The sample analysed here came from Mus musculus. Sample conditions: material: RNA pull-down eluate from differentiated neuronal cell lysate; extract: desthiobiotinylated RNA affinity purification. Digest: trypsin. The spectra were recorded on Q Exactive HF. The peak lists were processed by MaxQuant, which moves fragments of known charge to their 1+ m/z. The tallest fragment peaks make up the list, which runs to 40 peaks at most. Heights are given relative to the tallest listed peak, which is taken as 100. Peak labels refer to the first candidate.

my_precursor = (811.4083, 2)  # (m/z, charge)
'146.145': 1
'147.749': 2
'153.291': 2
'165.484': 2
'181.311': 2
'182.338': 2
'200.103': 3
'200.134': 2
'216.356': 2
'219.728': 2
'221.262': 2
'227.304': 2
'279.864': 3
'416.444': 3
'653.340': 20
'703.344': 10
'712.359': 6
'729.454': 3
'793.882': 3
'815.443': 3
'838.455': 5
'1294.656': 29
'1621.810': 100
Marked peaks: 653.34 y5, 838.46 y7, 1294.66 y12, 200.10 b2, 703.34 y13-NH3++, 1621.81 prec
Interpretation: AQQGPSSQGKPAYFR (90%)
Modifications: none; Formula: C71H108N22O22; Theoretical neutral mass: 1620.8009 Da; Intensity explained: 81%; Cleavages seen: 4 of 14; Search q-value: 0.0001; Observed mass: 1620.802 Da